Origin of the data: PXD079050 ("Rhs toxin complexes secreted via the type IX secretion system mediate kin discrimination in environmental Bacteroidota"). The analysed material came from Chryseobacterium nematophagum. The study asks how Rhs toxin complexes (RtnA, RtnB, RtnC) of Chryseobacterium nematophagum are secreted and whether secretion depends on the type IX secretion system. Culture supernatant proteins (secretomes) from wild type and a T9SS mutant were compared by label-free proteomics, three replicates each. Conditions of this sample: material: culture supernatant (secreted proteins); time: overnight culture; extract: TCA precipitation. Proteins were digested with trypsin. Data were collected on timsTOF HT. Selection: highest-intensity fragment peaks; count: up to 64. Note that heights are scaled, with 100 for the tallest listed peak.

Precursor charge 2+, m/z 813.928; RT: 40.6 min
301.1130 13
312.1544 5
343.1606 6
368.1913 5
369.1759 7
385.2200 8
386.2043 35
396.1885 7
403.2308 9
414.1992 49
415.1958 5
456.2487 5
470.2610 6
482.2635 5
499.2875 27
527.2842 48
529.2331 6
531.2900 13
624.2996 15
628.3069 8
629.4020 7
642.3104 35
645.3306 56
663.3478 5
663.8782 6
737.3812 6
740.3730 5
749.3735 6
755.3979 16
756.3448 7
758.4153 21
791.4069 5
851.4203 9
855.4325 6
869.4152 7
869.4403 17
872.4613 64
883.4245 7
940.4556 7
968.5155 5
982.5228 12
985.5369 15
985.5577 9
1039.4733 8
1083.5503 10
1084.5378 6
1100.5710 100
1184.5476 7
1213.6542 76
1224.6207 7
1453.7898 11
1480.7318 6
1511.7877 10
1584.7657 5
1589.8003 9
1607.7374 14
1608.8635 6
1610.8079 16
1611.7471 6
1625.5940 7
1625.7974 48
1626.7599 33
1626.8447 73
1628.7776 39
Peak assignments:
403.2308	y3
531.2900	y4
645.3306	y5
758.4153	y6
872.4613	y7
985.5369	y8
1100.5710	y9
1213.6542	y10
663.8782	y11 2+
301.1130	b4
414.1992	b5
527.2842	b6
642.3104	b7
755.3979	b8
869.4403	b9
982.5228	b10
1224.6207	b12
1480.7318	b14
385.2200	y3-H2O
386.2043	y3-NH3
628.3069	y5-NH3
855.4325	y7-NH3
968.5155	y8-NH3
1083.5503	y9-NH3
396.1885	b5-H2O
624.2996	b7-H2O
737.3812	b8-H2O
851.4203	b9-H2O
499.2875	a6
1626.8447	parent
343.1606	internal DLN
456.2487	internal IDLN
Match: GDAGLIDLNINQQQK - 0.99
Mods: none; Bonds covered: 10 of 14; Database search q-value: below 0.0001; Order not fixed by the main ion series: G1-G4